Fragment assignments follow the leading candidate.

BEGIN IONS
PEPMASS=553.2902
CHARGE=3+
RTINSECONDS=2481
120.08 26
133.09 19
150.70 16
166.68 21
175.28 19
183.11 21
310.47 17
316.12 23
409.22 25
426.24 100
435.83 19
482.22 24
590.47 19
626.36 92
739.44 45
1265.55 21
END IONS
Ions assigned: 426.24: y4; 626.36: y6; 739.44: y7; 316.12: b3; 409.22: y4-17; 482.22: b5-18; 120.08: imm(F)
Peptide call: EDALAFNSAISLPGPR [fairly high]
Chemical formula: C73H116N20O24
Precursor error: +1.0 ppm
Bond coverage: 4 of 15
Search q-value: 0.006
Protein match: Cyclin-A2 (CCNA2, P20248)
Protein's organism: Homo sapiens
Observed mass: 1656.849 Da
Order not fixed by the main ion series: E1-A3, L4-A9, S11-L12, P13-R16

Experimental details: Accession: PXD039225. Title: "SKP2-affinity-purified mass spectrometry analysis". This one is from Homo sapiens. Recorded for this sample: strain: HEK293T; material: immunoprecipitate from cells; treatment: anti-Flag pull-down. Digestion: trypsin. For these measurements the instrument was Q Exactive HF and fragmentation was done by HCD.